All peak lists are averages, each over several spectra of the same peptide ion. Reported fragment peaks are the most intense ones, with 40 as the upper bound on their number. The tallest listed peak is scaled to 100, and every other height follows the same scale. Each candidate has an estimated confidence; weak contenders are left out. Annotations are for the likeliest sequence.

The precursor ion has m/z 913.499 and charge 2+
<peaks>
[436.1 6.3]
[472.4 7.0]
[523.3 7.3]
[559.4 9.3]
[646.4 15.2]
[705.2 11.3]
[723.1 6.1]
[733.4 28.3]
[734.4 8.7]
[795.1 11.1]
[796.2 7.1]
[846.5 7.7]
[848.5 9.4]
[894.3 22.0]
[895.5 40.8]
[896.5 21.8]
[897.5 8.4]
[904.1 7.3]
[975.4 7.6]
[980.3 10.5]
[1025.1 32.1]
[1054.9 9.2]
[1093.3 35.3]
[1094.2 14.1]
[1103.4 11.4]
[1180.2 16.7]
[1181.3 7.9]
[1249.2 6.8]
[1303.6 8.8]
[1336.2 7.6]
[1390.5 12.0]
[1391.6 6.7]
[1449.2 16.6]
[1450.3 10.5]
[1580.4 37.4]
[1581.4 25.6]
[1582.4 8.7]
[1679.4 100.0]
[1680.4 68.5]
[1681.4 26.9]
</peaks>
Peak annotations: 472.4 y4 | 559.4 y5 | 646.4 y6 | 733.4 y7 | 846.5 y8 | 975.4 y9 | 1103.4 y10 | 1303.6 y12 | 1390.5 y13 | 436.1 b4 | 523.3 b5 | 723.1 b7 | 980.3 b9 | 1093.3 b10 | 1180.2 b11 | 1580.4 b15 | 1679.4 b16 | 705.2 b7-H2O | 1249.2 b12-H2O | 1336.2 b13-H2O | 904.1 prec-H2O++ | 734.4 y7 iso1 | 1094.2 b10 iso1 | 1181.3 b11 iso1 | 1391.6 y13 iso1 | 1581.4 b15 iso1 | 1680.4 b16 iso1
Possible identities:
1. Q[Gln->pyro-Glu]PQVSSLQEISSSLLVK: 99%
Mods: cyclisation to pyroglutamate on Q1
Elemental formula: C80H136N20O28
Matched intensity: 69%
Bond coverage: 11 of 16
Order not fixed by the main ion series: Q1-V4, S6-L7

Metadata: This one is from Rattus norvegicus. Ions fragmented via CID. Expect fragment mass errors of up to 0.5 m/z.